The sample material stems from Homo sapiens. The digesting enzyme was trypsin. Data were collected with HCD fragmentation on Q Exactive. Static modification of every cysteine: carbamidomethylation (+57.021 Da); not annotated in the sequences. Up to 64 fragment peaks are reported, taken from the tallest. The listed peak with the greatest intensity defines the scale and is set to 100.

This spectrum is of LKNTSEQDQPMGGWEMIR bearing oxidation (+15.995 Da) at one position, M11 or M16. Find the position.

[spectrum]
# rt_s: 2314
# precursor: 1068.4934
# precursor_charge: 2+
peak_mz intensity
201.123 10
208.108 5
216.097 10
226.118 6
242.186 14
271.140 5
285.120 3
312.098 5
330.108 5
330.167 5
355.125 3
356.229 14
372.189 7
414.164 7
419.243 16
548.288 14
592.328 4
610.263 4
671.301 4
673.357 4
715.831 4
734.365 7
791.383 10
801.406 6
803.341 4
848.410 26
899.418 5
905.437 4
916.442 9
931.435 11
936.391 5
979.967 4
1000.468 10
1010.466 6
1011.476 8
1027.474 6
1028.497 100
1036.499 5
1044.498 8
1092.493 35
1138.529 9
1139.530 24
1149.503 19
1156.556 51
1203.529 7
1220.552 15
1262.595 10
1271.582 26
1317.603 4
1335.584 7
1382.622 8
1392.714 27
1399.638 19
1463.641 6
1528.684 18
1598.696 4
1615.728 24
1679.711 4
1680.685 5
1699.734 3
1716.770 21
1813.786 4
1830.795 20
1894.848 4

The site is M11, and the peptide is written LKNTSEQDQPM(+15.99)GGWEMIR. y3+ at 419.243, y4+ at 548.288 and y7+ at 848.410 will fit M11 but will not fit M16.

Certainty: confident
Peaks accounted for: y3+ = 419.243, y4+ = 548.288, y5+ = 734.365, y6+ = 791.383, y7+ = 848.410, y9+ = 1092.493, y10+ = 1220.552, y11+ = 1335.584, y12+ = 1463.641, y14+ = 1679.711, b2+ = 242.186, b3+ = 356.229, b6+ = 673.357, b7+ = 801.406, b8+ = 916.442, b9+ = 1044.498, y9-CH4SO+ = 1028.497, y10-CH4SO+ = 1156.556, y10-NH3+ = 1203.529, y11-CH4SO+ = 1271.582, y12-CH4SO+ = 1399.638, y13-CH4SO+ = 1528.684, y15-CH4SO+ = 1716.770, b8-NH3+ = 899.418, b9-NH3+ = 1027.474, b15-H2O+ = 1699.734, b16-H2O+ = 1830.795, parent-CH4SO++ = 1036.499